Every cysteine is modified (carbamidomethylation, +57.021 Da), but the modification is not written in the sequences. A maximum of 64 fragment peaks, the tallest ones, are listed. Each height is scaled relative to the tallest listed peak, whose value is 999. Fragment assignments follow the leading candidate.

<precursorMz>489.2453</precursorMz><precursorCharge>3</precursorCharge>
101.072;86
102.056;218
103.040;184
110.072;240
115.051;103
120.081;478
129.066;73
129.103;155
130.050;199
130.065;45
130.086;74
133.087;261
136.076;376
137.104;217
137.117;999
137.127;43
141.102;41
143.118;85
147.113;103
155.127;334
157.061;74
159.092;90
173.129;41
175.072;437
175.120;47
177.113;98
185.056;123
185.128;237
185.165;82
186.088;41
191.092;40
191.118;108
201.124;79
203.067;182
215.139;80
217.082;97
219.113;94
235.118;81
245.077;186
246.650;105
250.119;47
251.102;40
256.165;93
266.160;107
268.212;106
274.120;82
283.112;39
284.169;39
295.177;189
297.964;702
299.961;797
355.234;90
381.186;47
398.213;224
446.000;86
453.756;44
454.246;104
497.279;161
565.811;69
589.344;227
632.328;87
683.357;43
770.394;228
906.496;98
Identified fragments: 155.13 = y1; 284.17 = y2; 398.21 = y3; 497.28 = y4; 683.36 = y5; 770.39 = y6; 906.50 = y7; 453.76 = y7(2+); 632.33 = y10(2+); 203.07 = b2; 137.12 = y1-18; 266.16 = y2-18; 381.19 = y3-17; 565.81 = y9-18(2+); 185.06 = b2-18; 175.07 = a2; 102.06 = immonium E; 159.09 = immonium W
Possible identities: {"DSDELK(+8.01)SWVNEK(+8.01)": "99%"}
Error: +5.0 ppm | Cleavages seen: 8 of 11 | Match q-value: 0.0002 | Observed mass: 1464.714 Da

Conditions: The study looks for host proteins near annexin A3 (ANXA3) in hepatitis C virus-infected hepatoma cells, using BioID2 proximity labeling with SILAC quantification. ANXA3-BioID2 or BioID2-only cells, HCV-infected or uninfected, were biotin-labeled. Conditions of this sample: organism: Homo sapiens; hepatitis C virus; strain: Huh7.5; material: cell lysate streptavidin pull-down; extract: biotinylated proteins, streptavidin enrichment, in-gel trypsin digest. Digestion: trypsin. Instrument: Q Exactive; fragmentation: HCD.